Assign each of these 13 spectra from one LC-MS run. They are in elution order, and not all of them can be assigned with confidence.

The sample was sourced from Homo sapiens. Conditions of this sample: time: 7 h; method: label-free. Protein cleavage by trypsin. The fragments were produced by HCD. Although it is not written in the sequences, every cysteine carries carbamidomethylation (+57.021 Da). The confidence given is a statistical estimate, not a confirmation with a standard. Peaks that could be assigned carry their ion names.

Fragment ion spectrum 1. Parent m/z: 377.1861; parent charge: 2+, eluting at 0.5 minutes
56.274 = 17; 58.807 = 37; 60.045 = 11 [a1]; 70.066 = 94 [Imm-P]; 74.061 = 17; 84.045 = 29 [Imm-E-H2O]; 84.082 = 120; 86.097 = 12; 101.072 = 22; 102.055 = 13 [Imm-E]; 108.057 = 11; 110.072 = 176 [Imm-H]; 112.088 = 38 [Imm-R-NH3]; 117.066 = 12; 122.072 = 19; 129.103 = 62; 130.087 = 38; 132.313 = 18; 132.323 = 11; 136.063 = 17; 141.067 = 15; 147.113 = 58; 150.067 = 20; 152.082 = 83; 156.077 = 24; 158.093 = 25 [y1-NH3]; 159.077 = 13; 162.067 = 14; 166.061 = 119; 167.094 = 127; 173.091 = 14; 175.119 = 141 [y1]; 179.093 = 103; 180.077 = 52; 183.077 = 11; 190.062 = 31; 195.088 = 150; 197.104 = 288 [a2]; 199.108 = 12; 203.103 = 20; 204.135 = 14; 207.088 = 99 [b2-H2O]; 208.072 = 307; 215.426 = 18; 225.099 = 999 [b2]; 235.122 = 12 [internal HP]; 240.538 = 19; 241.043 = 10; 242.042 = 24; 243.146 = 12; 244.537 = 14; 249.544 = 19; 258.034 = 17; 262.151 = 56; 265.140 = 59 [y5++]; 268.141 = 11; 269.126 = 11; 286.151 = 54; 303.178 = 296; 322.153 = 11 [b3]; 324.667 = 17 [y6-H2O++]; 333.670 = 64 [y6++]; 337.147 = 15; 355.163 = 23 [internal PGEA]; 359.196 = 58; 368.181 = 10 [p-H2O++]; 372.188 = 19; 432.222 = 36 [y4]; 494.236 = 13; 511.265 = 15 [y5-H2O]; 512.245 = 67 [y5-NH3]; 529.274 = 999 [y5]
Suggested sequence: SHPGEAR (45%)
Measured neutral mass: 752.358 Da

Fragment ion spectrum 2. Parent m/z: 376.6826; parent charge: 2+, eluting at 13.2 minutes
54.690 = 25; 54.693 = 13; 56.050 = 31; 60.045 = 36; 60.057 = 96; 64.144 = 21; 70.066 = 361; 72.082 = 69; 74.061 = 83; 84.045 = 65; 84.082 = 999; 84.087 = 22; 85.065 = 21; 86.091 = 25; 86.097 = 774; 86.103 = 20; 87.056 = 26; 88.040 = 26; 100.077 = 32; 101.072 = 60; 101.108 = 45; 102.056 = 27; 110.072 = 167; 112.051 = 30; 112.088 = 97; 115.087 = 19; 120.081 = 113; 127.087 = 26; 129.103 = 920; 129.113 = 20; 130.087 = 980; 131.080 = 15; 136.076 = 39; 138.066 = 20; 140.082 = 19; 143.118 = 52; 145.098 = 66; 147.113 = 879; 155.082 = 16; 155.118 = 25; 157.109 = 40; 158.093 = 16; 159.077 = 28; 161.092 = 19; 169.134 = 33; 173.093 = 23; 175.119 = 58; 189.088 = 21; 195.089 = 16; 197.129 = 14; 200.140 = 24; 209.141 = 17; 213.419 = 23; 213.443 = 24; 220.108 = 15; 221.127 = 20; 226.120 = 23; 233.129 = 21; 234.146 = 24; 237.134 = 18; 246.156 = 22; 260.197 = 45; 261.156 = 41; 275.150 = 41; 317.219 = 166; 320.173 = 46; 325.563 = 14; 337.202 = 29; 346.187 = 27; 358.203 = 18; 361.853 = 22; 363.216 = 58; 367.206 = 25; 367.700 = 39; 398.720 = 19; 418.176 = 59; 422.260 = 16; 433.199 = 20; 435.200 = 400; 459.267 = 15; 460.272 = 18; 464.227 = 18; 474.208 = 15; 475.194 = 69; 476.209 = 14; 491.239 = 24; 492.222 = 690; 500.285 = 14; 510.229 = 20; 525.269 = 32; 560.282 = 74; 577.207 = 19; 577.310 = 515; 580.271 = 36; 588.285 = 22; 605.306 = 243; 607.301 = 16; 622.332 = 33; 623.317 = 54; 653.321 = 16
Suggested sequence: not identified
Measured neutral mass: 751.351 Da

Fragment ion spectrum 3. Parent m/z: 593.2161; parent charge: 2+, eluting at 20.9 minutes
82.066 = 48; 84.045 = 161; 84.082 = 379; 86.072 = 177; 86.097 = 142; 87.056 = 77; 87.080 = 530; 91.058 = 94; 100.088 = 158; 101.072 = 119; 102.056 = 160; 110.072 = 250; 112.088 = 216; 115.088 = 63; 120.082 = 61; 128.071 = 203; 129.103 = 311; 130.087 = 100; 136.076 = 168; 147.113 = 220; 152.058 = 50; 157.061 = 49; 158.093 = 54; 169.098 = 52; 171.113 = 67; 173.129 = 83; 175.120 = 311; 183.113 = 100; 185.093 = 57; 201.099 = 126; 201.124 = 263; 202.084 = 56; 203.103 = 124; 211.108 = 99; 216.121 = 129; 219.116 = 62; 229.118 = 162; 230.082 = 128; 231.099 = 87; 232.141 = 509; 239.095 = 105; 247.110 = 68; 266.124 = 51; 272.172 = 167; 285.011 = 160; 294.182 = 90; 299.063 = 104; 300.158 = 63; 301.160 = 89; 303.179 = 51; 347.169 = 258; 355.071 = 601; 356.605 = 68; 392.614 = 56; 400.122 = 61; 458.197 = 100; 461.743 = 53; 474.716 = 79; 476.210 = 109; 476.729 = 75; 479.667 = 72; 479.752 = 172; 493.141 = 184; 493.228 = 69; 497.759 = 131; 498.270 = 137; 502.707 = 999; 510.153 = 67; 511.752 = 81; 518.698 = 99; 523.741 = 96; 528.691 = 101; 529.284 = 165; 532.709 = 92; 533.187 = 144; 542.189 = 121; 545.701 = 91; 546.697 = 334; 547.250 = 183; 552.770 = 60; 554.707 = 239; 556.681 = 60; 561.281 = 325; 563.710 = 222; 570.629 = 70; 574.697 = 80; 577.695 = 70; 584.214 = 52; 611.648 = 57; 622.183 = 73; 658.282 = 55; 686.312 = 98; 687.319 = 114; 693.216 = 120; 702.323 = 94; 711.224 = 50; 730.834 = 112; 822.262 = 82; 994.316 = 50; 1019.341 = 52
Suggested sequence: none found
Measured neutral mass: 1184.418 Da

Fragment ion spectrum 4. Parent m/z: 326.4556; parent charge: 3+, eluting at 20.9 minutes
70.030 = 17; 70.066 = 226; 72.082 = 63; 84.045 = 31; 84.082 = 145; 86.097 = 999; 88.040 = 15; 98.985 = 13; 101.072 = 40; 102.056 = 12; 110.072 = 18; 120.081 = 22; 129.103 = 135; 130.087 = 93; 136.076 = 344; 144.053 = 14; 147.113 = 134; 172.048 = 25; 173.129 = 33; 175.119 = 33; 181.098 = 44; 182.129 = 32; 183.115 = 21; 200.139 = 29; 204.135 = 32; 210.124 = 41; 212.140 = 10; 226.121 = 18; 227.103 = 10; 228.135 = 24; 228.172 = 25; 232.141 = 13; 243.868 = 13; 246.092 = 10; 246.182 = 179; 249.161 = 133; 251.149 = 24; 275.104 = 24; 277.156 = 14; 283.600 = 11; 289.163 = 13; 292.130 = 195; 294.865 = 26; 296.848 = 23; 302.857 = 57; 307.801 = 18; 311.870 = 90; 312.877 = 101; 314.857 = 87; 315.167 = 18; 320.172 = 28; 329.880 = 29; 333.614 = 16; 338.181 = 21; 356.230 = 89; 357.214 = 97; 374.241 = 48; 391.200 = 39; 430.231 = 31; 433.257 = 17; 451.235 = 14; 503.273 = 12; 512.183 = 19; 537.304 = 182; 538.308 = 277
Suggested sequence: unknown
Measured neutral mass: 976.345 Da

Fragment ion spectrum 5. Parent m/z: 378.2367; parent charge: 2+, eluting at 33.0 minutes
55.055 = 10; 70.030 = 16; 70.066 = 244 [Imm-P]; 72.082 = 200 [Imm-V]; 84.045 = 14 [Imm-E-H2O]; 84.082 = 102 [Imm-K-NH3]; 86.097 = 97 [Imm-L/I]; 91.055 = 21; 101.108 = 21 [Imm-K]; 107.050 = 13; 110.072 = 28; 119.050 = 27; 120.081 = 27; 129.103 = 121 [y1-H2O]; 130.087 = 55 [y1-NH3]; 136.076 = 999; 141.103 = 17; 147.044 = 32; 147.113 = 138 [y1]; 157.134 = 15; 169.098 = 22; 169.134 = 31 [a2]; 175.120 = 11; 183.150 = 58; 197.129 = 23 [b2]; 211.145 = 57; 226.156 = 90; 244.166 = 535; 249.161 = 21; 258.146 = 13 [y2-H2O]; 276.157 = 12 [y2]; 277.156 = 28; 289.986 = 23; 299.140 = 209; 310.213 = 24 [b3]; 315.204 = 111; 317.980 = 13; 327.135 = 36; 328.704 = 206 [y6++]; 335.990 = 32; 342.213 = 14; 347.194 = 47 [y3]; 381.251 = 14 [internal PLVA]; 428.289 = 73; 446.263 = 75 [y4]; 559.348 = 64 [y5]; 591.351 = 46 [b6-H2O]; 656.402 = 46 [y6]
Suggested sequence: VPLVAEK (90%)
Calculated monoisotopic mass: 754.4589 Da
Measured neutral mass: 754.459 Da
Order taken from the database: none

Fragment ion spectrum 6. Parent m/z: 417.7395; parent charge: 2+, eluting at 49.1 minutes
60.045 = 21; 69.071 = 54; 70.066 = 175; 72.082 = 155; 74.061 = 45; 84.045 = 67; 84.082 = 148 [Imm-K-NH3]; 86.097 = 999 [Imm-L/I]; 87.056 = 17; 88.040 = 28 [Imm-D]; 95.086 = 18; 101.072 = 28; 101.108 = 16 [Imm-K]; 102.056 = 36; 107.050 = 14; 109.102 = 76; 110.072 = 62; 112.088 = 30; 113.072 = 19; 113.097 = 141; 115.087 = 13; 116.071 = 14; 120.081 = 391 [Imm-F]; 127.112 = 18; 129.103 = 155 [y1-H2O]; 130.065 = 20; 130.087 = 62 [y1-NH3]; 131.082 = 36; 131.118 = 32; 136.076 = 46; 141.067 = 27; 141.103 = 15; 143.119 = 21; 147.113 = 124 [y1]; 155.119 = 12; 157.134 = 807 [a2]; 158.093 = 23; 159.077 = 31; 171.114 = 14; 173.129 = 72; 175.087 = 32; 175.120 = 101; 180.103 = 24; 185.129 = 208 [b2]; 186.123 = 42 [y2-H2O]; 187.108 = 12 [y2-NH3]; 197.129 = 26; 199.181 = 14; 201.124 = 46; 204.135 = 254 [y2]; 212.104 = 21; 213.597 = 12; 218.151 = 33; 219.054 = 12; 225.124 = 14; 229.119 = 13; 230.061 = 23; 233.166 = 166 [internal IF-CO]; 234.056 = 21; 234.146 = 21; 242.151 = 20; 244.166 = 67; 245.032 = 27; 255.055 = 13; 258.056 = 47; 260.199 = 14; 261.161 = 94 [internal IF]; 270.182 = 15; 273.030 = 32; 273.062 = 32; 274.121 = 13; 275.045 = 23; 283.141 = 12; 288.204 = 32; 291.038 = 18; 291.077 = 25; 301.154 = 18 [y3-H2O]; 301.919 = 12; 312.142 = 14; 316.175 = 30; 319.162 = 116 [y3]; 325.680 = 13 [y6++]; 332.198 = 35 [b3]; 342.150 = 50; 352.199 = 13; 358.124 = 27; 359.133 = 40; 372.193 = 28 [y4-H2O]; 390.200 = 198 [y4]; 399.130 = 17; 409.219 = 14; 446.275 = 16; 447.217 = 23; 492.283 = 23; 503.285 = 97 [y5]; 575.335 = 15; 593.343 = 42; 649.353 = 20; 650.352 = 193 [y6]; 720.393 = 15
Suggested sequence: AIFLADGK (90%)
Calculated monoisotopic mass: 833.4647 Da
Protein match: Coronin-1B (CORO1B, Q9BR76)
Protein positions: 226-233
Species: Homo sapiens
Measured neutral mass: 833.464 Da
Order taken from the database: A1-I2

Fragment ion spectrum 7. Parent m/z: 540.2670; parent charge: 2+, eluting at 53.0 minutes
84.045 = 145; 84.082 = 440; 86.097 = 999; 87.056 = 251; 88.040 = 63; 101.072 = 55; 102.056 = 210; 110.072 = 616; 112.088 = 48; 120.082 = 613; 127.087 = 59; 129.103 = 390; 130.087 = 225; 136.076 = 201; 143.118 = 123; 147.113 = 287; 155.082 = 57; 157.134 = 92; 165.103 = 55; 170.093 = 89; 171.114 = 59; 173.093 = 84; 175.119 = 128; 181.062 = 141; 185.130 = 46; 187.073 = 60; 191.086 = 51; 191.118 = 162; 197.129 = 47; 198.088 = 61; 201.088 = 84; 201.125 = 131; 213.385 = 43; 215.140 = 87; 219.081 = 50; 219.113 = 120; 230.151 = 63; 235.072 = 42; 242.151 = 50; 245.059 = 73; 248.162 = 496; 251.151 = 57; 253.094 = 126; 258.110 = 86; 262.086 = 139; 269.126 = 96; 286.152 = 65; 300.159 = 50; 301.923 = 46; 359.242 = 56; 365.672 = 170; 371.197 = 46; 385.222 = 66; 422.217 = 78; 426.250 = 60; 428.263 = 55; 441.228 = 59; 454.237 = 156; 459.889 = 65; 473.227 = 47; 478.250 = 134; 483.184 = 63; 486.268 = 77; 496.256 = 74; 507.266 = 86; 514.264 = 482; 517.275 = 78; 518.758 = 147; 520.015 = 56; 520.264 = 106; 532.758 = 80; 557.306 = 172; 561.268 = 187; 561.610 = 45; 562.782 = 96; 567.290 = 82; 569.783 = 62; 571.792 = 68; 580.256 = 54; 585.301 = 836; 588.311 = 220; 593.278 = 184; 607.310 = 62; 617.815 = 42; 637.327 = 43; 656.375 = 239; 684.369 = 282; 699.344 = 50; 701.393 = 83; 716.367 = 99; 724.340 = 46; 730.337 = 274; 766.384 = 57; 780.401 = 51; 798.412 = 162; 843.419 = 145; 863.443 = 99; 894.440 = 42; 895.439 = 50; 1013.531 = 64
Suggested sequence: unassigned
Measured neutral mass: 1078.519 Da
Some peaks fit a peptide that may have been co-isolated: ERVEAVNM(+15.99)AEGIIHDTETK (4+, m/z 540.27): 147.113 [y1], 248.162 [y2], 286.152 [b2], 385.222 [b3], 478.250 [y4], 514.264 [b4], 585.301 [b5], 593.278 [y5], 684.369 [b6], 730.337 [y6], 798.412 [b7], 843.419 [y7], 1013.531 [y9]

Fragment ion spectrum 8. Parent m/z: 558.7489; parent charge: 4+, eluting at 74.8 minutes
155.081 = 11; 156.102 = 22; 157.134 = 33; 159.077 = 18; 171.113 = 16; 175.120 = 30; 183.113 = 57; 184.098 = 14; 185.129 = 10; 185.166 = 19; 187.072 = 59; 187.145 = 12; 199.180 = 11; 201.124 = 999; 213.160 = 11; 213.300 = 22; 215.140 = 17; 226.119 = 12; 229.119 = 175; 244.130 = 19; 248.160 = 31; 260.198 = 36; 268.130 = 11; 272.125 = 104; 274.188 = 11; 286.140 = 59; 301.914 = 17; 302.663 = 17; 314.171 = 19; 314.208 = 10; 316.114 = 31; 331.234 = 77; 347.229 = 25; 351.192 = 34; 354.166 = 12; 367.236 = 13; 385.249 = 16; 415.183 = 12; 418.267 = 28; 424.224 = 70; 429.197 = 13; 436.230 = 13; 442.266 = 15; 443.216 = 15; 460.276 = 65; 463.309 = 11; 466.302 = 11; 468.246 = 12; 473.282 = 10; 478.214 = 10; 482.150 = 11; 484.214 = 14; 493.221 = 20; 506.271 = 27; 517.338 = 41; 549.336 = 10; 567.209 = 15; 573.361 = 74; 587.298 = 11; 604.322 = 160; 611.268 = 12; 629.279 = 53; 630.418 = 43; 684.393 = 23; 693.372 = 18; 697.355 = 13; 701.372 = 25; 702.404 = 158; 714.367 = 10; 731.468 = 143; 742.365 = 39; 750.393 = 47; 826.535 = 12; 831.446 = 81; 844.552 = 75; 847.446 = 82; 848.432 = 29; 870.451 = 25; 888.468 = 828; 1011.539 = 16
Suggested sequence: unknown
Measured neutral mass: 2230.966 Da
Some peaks fit a peptide that may have been co-isolated: GDVLTIVAVTK (2+, m/z 558.34): 248.160 [y2], 272.125 [b3], 347.229 [y3], 418.267 [y4], 517.338 [y5], 630.418 [y6], 731.468 [y7], 844.552 [y8]

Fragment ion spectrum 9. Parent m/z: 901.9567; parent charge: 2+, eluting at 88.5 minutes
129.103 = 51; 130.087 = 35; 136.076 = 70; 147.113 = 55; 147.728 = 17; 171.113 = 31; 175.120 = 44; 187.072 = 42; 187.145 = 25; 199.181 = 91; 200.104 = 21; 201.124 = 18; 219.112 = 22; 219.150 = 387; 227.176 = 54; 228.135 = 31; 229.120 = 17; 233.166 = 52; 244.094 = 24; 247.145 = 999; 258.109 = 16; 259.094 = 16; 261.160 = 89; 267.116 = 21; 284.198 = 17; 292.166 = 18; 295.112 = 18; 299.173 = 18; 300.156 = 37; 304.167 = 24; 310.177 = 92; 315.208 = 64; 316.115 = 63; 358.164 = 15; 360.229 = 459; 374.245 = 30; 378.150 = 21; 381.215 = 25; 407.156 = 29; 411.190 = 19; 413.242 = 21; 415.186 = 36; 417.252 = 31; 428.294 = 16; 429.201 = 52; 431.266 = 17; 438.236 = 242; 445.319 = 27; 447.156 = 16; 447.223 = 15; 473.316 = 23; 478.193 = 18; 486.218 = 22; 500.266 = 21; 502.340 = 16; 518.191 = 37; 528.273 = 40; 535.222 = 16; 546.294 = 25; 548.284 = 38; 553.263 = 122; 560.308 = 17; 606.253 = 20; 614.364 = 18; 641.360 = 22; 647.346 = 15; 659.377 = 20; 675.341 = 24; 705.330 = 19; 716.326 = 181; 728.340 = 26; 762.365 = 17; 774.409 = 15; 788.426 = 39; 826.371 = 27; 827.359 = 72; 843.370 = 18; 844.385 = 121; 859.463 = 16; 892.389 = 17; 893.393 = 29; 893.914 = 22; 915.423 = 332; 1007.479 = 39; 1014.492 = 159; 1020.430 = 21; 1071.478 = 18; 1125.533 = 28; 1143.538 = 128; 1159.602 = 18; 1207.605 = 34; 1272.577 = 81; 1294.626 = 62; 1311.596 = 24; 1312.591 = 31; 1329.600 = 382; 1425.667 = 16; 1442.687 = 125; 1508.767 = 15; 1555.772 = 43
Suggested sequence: unidentified
Measured neutral mass: 1801.899 Da

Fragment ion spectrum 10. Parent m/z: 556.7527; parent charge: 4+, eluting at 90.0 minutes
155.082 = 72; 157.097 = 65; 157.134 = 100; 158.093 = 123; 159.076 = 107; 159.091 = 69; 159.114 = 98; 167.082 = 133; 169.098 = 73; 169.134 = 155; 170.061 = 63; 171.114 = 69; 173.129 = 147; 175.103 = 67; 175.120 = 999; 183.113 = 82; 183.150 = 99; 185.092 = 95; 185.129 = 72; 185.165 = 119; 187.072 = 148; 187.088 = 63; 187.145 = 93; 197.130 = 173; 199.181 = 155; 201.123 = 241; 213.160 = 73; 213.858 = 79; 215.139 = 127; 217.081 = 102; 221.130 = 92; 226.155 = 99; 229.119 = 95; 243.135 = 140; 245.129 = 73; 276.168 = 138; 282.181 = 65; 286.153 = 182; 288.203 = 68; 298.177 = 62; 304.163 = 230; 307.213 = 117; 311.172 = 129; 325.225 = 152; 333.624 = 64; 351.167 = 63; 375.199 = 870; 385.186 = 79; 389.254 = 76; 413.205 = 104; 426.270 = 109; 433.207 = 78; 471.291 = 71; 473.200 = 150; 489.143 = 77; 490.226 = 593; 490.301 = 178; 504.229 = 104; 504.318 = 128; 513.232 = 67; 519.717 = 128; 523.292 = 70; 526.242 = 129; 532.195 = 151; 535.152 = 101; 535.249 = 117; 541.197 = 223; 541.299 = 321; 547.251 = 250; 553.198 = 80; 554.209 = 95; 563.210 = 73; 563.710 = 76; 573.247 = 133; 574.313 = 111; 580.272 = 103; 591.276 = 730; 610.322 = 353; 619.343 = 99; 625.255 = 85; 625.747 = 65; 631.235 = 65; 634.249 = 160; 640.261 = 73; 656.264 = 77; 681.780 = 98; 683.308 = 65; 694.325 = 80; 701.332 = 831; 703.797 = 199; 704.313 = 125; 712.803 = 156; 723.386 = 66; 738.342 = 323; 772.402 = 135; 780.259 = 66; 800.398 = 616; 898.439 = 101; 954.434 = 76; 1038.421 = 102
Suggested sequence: unassigned
Measured neutral mass: 2222.982 Da

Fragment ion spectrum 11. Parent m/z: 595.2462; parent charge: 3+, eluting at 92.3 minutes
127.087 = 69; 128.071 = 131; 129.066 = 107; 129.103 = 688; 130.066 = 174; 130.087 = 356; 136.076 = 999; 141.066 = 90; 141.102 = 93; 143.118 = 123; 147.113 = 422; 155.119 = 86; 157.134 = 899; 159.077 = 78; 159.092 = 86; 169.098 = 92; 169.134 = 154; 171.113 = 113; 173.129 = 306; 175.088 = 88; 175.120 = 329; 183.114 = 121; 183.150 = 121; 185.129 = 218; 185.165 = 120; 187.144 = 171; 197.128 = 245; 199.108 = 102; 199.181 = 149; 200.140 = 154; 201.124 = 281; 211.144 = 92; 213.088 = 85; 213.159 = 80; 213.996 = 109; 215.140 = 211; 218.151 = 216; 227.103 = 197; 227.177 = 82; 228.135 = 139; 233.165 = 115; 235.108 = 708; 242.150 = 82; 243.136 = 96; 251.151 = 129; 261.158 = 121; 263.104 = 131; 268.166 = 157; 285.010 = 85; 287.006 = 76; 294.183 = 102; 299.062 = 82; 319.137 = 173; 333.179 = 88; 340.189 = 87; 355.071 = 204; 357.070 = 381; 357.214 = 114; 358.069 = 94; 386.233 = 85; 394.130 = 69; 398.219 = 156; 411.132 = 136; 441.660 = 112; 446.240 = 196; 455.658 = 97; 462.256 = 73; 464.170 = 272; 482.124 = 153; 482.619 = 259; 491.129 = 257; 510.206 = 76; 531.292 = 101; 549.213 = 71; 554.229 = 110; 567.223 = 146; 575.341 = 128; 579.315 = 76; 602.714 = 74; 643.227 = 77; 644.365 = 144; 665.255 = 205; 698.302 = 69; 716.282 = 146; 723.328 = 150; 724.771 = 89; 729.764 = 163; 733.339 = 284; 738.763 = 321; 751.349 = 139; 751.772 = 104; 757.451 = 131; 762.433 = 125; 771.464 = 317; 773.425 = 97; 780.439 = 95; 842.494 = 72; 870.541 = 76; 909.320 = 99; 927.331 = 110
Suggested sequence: not identified
Measured neutral mass: 1782.717 Da

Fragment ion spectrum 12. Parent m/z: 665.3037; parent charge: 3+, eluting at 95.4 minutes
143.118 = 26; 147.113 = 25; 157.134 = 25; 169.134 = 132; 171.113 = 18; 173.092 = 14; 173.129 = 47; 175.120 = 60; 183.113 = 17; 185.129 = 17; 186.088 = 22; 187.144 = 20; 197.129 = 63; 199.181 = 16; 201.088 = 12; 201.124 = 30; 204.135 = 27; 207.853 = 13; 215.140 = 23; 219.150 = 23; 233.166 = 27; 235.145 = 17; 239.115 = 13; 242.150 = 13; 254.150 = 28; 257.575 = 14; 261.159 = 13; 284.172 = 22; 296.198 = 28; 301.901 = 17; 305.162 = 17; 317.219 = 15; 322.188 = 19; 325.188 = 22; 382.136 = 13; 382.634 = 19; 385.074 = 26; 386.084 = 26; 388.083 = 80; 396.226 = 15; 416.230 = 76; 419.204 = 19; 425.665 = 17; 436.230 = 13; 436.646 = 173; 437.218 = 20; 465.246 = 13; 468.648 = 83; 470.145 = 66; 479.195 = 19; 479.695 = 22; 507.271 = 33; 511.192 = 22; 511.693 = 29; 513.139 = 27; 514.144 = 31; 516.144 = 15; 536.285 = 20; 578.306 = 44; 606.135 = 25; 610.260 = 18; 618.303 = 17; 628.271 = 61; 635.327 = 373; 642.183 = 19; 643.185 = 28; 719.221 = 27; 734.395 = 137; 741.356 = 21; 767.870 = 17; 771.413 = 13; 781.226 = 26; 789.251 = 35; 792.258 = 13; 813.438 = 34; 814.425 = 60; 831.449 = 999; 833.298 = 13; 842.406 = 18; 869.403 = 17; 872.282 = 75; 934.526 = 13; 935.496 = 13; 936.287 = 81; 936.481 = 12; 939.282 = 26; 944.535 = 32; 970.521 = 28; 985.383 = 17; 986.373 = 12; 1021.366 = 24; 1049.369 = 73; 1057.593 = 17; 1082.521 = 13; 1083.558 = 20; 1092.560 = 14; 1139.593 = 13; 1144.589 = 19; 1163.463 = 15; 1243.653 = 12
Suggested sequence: unassigned
Measured neutral mass: 1992.889 Da

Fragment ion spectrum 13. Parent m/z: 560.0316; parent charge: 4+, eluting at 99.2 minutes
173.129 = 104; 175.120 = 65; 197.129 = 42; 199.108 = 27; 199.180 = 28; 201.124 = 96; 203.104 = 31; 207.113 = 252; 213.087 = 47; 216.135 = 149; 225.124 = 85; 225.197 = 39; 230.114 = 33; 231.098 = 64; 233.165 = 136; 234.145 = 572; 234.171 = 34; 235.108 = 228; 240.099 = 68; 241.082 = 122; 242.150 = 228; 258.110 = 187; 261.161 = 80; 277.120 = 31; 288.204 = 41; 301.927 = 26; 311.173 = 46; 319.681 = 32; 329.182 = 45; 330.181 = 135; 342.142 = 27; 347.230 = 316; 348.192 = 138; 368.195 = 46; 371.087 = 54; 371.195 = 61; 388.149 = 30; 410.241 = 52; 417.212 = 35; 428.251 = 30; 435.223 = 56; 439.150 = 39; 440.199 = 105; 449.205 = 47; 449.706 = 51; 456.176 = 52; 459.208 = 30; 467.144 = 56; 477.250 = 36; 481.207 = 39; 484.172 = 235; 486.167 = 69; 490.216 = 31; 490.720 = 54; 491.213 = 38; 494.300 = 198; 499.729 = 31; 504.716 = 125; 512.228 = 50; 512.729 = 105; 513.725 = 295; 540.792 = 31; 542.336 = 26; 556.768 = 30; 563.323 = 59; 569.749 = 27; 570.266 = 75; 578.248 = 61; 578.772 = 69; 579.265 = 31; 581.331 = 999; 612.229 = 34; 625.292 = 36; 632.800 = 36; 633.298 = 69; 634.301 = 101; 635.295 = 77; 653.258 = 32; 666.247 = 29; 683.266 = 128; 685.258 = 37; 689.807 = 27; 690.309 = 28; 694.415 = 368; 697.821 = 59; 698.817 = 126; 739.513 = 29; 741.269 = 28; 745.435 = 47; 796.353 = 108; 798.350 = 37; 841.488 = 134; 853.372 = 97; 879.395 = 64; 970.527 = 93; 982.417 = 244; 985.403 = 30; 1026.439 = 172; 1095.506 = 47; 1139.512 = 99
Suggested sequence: unknown
Measured neutral mass: 2236.097 Da